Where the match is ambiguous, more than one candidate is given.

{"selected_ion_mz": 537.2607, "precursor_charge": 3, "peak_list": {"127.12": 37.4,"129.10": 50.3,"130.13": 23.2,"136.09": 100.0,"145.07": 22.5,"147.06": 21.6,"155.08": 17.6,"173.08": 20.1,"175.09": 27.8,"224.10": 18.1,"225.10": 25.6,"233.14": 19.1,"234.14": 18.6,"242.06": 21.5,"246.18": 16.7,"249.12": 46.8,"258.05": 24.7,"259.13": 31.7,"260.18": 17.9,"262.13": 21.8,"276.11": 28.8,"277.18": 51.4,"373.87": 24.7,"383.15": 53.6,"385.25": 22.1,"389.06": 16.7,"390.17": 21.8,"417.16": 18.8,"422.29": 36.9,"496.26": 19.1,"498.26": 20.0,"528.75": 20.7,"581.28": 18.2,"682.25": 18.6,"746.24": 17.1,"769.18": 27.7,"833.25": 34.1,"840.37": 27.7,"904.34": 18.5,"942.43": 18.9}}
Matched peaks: imm(Y) = 136.09; y1 = 175.09; y2 = 246.18; b2 = 258.05; y6²⁺ = 373.87; y3 = 383.15; b7²⁺ = 389.06; y7²⁺ = 417.16; y4 = 498.26; y6 = 746.24; y7 = 833.25; y8 = 904.34
Hits:
1. SK[+42.0106]YLATASTM[+15.9949]DHAR | likely, 80%
2. [+42.0106]-SKYLATASTM[+15.9949]DHAR | long shot, 15%
Localization is not certain.
Source protein: Myelin basic protein (Mbp, P04370)
Species: Mus musculus
Neutral mass: 1608.760 Da

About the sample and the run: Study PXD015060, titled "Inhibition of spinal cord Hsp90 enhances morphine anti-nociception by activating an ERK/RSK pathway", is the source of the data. Source organism: Mus musculus. The sample: material: spinal cord lysate; extract: SDS-PAGE gel slice, in-gel trypsin digest. The instrument was Orbitrap Fusion Lumos. Fragments were measured at unit resolution, so match them within 0.5 m/z.